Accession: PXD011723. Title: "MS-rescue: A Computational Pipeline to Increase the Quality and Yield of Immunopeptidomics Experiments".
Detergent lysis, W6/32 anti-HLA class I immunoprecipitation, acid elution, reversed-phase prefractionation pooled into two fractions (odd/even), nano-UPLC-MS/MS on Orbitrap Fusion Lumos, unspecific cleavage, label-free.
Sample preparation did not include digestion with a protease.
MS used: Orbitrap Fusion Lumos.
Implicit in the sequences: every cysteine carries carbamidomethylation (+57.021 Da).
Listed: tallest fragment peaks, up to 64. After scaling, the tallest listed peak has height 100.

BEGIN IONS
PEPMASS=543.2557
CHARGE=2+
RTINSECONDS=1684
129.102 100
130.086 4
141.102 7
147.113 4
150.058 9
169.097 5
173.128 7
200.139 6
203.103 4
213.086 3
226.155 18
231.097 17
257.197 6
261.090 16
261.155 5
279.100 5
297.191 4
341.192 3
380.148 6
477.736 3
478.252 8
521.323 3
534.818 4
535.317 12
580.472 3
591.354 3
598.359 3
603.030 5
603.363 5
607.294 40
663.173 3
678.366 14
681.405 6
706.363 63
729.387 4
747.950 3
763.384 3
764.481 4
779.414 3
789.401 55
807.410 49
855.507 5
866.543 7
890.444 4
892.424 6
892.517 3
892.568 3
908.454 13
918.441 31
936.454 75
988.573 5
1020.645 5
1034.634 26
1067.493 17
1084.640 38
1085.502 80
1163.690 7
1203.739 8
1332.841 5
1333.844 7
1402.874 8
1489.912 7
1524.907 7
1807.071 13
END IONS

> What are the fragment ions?
- y1, 150.058
- y2, 279.100
- y3, 380.148
- b3, 341.192
- b4, 478.252
- b5, 607.294
- b6, 706.363
- b7, 807.410
- b8, 936.454
- y2-18, 261.090
- b7-18, 789.401
- b8-18, 918.441
- a6, 678.366
- a7, 779.414
- a8, 908.454
- precursor, 1085.502

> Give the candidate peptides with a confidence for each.
1. SPRHEVTEM (confident, 99%)

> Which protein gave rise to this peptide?
T cell receptor beta variable 12-3 (TRBV12-3, P01733), residues 26 to 34; the same sequence is also encoded elsewhere (other genes: 1).

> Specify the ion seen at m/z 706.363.
The peak at m/z 706.363 is b6: the first 6 residues (SPRHEV), charge 1+.

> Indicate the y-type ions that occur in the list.
y1, y2 and y3.

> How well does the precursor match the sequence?
Calculated m/z: 543.2558; error: -0.3 ppm.